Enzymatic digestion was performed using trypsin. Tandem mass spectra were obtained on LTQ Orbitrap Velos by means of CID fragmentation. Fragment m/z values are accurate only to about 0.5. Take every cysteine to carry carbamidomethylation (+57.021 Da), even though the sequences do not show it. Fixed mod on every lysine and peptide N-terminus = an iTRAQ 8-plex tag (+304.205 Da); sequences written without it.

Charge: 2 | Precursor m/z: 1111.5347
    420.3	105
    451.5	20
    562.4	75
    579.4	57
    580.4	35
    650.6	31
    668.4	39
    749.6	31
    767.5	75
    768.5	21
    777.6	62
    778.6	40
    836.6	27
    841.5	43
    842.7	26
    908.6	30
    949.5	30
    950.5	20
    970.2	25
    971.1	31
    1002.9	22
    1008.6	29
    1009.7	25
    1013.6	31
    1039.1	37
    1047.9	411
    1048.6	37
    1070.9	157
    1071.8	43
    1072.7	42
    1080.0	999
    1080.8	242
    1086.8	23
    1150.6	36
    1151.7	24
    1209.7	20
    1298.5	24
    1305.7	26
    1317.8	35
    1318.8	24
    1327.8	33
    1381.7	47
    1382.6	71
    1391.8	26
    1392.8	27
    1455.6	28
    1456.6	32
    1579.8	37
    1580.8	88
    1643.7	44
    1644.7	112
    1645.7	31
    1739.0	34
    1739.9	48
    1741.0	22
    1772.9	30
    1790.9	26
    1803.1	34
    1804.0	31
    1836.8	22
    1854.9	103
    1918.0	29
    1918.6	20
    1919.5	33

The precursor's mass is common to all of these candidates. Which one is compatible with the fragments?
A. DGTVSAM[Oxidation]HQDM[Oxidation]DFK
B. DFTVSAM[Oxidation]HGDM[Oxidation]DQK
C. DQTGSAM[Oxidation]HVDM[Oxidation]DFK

B = DFTVSAM[Oxidation]HGDM[Oxidation]DQK. Compare the matched b and y ions: 4 for A, 15 for B and 3 for C.

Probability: 0.99
What each peak is: b1 = 420.3; y1 = 451.5; y2-NH3 = 562.4; y2 = 579.4; b3-H2O = 650.6; b3 = 668.4; b4-H2O = 749.6; b4 = 767.5; b4 M+1 = 768.5; b5-H2O = 836.6; y4 = 841.5; y4 M+1 = 842.7; y6 = 1013.6; y7 = 1150.6; y7 M+1 = 1151.7; b8 = 1209.7; b10 = 1381.7; b12 = 1643.7; y13 = 1803.1; y13 M+1 = 1804.0